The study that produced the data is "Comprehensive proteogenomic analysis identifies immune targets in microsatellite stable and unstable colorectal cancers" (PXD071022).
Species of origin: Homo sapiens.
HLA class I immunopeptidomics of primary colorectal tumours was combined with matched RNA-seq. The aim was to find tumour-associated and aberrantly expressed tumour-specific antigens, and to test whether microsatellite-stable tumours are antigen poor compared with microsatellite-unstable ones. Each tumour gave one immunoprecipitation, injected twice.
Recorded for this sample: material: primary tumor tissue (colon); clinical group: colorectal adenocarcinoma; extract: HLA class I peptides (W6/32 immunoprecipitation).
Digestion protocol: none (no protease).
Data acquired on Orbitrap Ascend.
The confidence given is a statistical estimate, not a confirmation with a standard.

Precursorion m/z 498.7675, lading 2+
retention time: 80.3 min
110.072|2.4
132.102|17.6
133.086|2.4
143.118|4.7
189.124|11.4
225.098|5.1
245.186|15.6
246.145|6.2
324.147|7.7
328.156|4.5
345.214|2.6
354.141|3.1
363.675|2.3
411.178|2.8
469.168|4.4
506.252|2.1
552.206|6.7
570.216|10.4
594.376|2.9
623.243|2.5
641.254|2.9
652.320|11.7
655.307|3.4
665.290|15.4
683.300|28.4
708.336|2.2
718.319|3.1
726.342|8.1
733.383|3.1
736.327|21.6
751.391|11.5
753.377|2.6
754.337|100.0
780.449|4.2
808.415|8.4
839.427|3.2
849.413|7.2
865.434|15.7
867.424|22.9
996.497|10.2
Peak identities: 132.10: y1, 865.43: b8, 652.32: b5, 751.39: b6, 189.12: y2, 808.42: b7, 324.15: b2, 246.15: y3, 733.38: b6-H2O, 411.18: b3, 345.21: y4, 110.07: H immonium, 506.25: b4-H2O
Best hit: WHSLQVGGL, near certain, 99%
Modifications: none | Formula: C46H69N13O12 | Error: +1.6 ppm | Cleavages seen: 6 of 8 | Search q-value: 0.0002 | Observed mass: 995.520 Da